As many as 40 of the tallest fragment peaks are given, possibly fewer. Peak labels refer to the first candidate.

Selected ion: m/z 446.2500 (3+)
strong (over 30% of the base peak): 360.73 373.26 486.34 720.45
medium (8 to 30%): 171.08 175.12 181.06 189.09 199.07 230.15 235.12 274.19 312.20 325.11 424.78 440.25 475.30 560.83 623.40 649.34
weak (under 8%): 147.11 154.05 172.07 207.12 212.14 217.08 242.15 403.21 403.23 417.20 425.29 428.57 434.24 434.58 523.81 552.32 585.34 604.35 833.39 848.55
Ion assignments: 175.12 [y1], 274.19 [y2], 373.26 [y3], 486.34 [y4], 623.40 [y5], 312.20 [y5 2+], 720.45 [y6], 360.73 [y6 2+], 848.55 [y7], 424.78 [y7 2+], 475.30 [y8 2+], 560.83 [y10 2+], 604.35 [y11 2+], 403.23 [y11 3+], 217.08 [b2], 523.81 [y9-NH3 2+], 552.32 [y10-NH3 2+], 199.07 [b2-H2O], 833.39 [b8-H2O], 417.20 [b8-H2O 2+], 189.09 [a2], 440.25 [precursor-H2O 3+], 172.07 [int GN], 207.12 [int PH-CO], 212.14 [int TK-H2O], 230.15 [int TK], 235.12 [int PH]
Candidates, best first:
#1 ESGNTKPHIVVR (99%)
Modifications: none
Formula: C57H97N19O18
Monoisotopic mass: 1335.7259 Da
Intensity explained: 81%
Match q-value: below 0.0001
Source protein: Cysteine proteinase (A0A8R2C5E0)
Protein's organism: Bombyx mori
Measured neutral mass: 1335.728 Da
Order not fixed by the main ion series: G3-N4

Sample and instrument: Material from Bombyx mori was analysed. Proteins were subjected to digestion with trypsin. Fragmentation: HCD; instrument: Orbitrap Exploris 480.